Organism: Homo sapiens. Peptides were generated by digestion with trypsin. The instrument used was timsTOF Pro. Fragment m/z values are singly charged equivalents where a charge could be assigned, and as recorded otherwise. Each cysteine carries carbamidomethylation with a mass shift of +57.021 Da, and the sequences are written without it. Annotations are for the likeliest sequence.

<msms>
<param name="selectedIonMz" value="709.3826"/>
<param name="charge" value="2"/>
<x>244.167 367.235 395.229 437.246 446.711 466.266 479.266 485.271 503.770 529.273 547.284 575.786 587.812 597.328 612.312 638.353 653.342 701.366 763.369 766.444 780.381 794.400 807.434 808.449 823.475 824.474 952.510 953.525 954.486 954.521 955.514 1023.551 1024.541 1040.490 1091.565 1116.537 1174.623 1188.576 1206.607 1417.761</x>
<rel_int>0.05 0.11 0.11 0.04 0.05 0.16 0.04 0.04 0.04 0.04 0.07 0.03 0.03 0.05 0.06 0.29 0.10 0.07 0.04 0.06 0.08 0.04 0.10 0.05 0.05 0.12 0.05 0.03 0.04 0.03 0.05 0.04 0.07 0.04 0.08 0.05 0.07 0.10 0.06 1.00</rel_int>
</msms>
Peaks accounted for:
- y2 +PK, 244.17
- y6, 638.35
- y7 +K, 766.44
- y8 +G, 823.48
- y9 +E, 952.51
- y10 +A, 1023.55
- y12 2+ +AV, 597.33
- b4, 395.23
- b5 +A, 466.27
- b12, 1174.62
- b12 2+, 587.81
- y10-NH3 2+, 503.77
- a4, 367.24
Ranking:
#1 [Gln->pyro-Glu]-QLAVAEGKPPEAPK	0.90
PTMs: cyclisation to pyroglutamate on the N-terminus
Elemental formula: C64H104N16O20
Calculated mass: 1416.7613 Da
Precursor mass error: -7.5 ppm
Intensity explained: 31%
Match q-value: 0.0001
Protein: Methionine--tRNA ligase, cytoplasmic (MARS1, P56192)
Species: Homo sapiens
Precursor neutral mass: 1416.751 Da
Stretches of unproven order: Q1-L2, A3-V4, P9-A12, P13-K14